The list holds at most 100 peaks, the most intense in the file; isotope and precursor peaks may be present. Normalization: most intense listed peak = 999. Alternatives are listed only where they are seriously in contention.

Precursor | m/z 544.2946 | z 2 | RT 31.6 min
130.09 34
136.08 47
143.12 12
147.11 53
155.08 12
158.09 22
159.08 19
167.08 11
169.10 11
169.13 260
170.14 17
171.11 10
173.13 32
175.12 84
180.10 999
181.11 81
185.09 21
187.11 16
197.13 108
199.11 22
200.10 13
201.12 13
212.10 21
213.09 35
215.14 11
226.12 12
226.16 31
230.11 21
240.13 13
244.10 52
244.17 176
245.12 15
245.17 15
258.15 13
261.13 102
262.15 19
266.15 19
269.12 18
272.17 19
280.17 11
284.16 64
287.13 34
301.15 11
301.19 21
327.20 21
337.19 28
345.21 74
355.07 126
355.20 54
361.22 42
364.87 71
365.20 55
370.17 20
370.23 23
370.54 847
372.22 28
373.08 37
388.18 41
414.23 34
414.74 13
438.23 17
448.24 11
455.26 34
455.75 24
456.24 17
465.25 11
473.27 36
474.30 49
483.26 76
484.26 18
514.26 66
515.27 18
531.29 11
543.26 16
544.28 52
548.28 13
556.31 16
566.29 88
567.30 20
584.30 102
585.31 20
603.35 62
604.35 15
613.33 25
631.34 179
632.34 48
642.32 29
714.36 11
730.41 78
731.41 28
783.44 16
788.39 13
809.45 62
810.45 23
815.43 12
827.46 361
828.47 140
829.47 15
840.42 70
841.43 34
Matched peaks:
147.11,y1
244.17,y2
345.21,y3
473.27,y4
631.34,y6
730.41,y7
827.46,y8
414.23,y8 2+
261.13,b2
130.09,y1-NH3
226.16,y2-H2O
327.20,y3-H2O
455.26,y4-H2O
456.24,y4-NH3
613.33,y6-H2O
809.45,y8-H2O
197.13,b2-CH4SO
240.13,internal-VSA-H2O
258.15,internal-VSA
266.15,internal-PVS-H2O
269.12,internal-SAQ-H2O
284.16,internal-PVS
287.13,internal-SAQ
301.15,internal-AQT
355.20,internal-PVSA
388.18,internal-SAQT
483.26,internal-PVSAQ
584.30,internal-PVSAQT
245.17,y2 M+1
414.74,y8 2+ M+1
484.26,internal-PVSAQ M+1
585.31,internal-PVSAQT M+1
632.34,y6 M+1
731.41,y7 M+1
810.45,y8-H2O M+1
828.47,y8 M+1
829.47,y8 M+2
Assignment: LM(+15.99)PVSAQTPK
How sure: 99%
Chemical formula: C47H82N12O15S; Theoretical neutral mass: 1086.5743 Da; Error: +0.3 ppm; Bonds covered: 7 of 9; Protein: M-phase phosphoprotein 8 (MPHOSPH8, Q99549); Position in protein: 378-387; Taxon: Homo sapiens; Precursor neutral mass: 1086.575 Da; Residues whose order the peaks leave open: L1-M2, S5-A6

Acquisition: Sample: Homo sapiens. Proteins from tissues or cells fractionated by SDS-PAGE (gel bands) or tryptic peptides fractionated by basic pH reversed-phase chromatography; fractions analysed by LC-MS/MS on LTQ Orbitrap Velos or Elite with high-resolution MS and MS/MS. Sample conditions: clinical group: histologically normal; time: fetal; material: ovary; extract: SDS-PAGE gel protein fractionation; method: gel fractionation, LTQ Orbitrap Velos; fraction: 07. Digest: trypsin. Fragmented using HCD.